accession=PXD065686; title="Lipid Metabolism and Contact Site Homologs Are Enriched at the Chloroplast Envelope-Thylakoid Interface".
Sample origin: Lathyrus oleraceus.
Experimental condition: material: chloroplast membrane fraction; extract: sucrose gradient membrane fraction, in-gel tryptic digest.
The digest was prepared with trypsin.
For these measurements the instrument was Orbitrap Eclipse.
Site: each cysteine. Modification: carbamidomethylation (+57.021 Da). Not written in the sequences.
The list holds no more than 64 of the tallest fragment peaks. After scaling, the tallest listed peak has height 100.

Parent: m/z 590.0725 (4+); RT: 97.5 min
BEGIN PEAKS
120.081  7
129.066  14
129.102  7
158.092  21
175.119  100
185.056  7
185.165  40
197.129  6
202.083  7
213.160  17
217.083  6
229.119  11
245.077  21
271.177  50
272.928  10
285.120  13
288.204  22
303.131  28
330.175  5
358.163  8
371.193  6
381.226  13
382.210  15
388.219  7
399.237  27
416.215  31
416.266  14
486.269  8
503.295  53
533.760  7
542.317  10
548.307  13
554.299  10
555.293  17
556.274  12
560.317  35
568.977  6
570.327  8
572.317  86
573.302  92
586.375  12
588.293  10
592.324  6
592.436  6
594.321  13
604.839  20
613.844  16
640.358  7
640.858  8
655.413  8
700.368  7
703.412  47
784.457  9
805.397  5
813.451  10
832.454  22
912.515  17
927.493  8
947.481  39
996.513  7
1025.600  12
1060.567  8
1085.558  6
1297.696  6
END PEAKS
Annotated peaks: y1-NH3 (158.092), y1 (175.119), a2 (185.165), internal SN (202.083), b2 (213.160), internal DE-CO (217.083), internal ID (229.119), internal DE (245.077), y2-NH3 (271.177), internal SSQ-H2O (285.120), y2 (288.204), internal SSQ (303.131), internal SNK (330.175), internal IDE (358.163), internal IEQ (371.193), y3-NH3 (399.237), internal ISSQ (416.215), y3 (416.266), y4-NH3 (486.269), y4 (503.295), b10(2+) (570.327), y5-H2O (572.317), y5-NH3 (573.302), b11-H2O(2+) (604.839), b11(2+) (613.844), b12-H2O(2+) (640.358), b12-H2O(2+) 13C (640.858), b6 (655.413), y6 (703.412), b7 (784.457), y7 (832.454), b8 (912.515), y8 (947.481), b9 (1025.600), y9 (1060.567)
Ranking:
* VLSNKIEQLNSAIDEISSQLR 99%
PTMs: none
Molecular formula: C100H173N29O36
Precursor mass error: +0.5 ppm
Backbone bonds with an ion: 15 of 20
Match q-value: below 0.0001
Residues the ladder does not order: V1-L2, S3-I6, I16-S17